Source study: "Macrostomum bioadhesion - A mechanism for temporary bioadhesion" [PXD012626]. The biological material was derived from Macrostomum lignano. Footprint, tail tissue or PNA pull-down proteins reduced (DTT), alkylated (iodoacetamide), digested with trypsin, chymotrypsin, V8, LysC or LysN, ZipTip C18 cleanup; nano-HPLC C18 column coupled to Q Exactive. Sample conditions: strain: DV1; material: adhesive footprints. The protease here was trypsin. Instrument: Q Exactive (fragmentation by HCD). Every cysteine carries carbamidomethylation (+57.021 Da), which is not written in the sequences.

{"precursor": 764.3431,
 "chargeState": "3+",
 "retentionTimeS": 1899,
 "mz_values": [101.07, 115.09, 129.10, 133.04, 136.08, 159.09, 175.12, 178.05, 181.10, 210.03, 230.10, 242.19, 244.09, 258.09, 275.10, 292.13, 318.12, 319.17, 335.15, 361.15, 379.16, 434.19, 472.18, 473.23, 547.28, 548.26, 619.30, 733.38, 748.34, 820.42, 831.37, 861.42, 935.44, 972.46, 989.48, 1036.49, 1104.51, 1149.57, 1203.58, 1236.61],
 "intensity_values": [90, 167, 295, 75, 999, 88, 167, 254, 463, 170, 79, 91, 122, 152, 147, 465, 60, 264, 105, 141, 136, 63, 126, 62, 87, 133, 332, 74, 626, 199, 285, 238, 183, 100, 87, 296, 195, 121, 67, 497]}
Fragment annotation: 748.34 -> y6; 619.30 -> y5; 831.37 -> b7; 861.42 -> y7; 1104.51 -> y9; 175.12 -> y1; 548.26 -> y4; 472.18 -> internal PCVD; 335.15 -> y2; 972.46 -> y8-NH3; 242.19 -> b2; 101.07 -> imm. Q; 989.48 -> y8; 133.04 -> imm. C(cam); 1203.58 -> y10; 318.12 -> y2-NH3
ID: LKADCENPCVDQIEANVCR
Probability: 0.99
Mods: only the fixed ones
Elemental formula: C91H151N29O34S3
Theoretical neutral mass: 2290.0140 Da
Error: -2.9 ppm
Share of listed intensity explained: 33%
Bonds covered: 11 of 18
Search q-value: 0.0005
Neutral mass: 2290.007 Da
Stretches of unproven order: L1-K2, A3-N7, P8-C9, N16-V17
Probably co-isolated: YQSLTDSSVLDSGR, 2+, precursor 764.37. Ions: 292.13 -> b2; 319.17 -> y3; 379.16 -> b3; 547.28 -> y5; 733.38 -> y7; 820.42 -> y8; 935.44 -> y9; 1036.49 -> y10; 1149.57 -> y11; 1236.61 -> y12